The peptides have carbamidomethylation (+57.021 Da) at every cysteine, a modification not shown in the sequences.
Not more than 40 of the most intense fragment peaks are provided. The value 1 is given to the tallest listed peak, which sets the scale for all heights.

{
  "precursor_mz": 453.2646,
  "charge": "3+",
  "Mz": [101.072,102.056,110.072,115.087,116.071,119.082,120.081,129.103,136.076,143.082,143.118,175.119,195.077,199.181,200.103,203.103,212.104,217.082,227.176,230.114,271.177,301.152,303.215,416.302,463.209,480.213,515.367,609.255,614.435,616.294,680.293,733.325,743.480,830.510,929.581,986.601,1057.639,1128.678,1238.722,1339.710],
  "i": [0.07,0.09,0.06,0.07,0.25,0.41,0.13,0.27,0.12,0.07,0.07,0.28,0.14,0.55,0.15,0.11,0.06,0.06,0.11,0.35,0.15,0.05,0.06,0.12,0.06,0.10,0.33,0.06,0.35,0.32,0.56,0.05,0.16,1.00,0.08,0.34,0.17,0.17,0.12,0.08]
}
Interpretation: TQAAGVSEVVIKR (confidence 99%)
PTMs: none
Monoisotopic mass: 1356.7725 Da
Precursor mass error: -0.4 ppm
Bond coverage: 11 of 12
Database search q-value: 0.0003
Neutral mass: 1356.772 Da
Order taken from the database: T1-Q2
Assigned peaks: 101.072 -> imm(Q), 102.056 -> imm(E), 115.087 -> int(AA-CO), 143.082 -> int(AA), 175.119 -> y1, 200.103 -> int(QA), 212.104 -> b2-H2O, 217.082 -> int(SE), 230.114 -> b2, 301.152 -> b3, 303.215 -> y2, 416.302 -> y3, 515.367 -> y4, 614.435 -> y5, 743.480 -> y6, 830.510 -> y7, 929.581 -> y8, 986.601 -> y9, 1057.639 -> y10, 1128.678 -> y11, 1238.722 -> y12-H2O

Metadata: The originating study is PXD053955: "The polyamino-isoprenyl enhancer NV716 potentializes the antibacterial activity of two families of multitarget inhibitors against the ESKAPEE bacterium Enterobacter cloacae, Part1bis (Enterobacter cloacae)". Material from Enterobacter cloacae was analysed. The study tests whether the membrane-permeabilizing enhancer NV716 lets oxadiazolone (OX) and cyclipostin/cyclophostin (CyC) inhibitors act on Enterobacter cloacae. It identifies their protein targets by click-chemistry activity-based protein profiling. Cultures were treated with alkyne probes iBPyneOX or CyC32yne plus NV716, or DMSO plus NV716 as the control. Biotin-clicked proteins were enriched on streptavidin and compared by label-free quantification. The sample: strain: ATCC 23355; material: cell lysate; extract: streptavidin enrichment of click-labelled proteins. The digest was prepared with trypsin. Spectrometer: Q Exactive Plus. The software merged each recognised isotope cluster into one peak at charge 1.